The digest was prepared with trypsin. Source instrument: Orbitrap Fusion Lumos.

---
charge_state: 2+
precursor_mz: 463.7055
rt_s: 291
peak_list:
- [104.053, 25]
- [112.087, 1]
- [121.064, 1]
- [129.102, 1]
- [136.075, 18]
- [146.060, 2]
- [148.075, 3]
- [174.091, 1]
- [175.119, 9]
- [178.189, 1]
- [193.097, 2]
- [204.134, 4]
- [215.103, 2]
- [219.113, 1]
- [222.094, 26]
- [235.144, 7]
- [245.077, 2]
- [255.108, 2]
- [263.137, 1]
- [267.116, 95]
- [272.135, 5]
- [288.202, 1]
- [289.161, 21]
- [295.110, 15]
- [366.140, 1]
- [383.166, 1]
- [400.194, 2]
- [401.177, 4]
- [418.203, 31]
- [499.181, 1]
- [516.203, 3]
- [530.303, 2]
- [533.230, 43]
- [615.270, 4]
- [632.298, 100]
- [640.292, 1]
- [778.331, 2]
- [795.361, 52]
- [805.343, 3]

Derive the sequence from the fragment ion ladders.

Precursor m/z 463.7055, charge 2+, neutral mass 925.396 Da.

y series from the C-terminal end, starting value H2O + H+ (19.018):
y1 175.119: +156.101 = R
y2 289.161: +114.042 = N
y3 418.203: +129.042 = E
y4 533.230: +115.027 = D
y5 632.298: +99.068 = V
y6 795.361: +163.063 = Y
From the final y ion to the whole peptide (MH+): 131.04 = M

Answer: the peptide is MYVDENR, with calculated mass 925.396 Da.

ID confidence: near certain, 99%
Fragment ions: 104.053 immonium M; 112.087 immonium R-NH3; 136.075 immonium Y; 175.119 y1+; 215.103 int VD; 235.144 int YV-CO; 245.077 int DE; 263.137 int YV; 267.116 y4++; 272.135 y2-NH3+; 289.161 y2+; 295.110 b2+; 400.194 y3-H2O+; 401.177 y3-NH3+; 418.203 y3+; 516.203 y4-NH3+; 533.230 y4+; 615.270 y5-NH3+; 632.298 y5+; 778.331 y6-NH3+; 795.361 y6+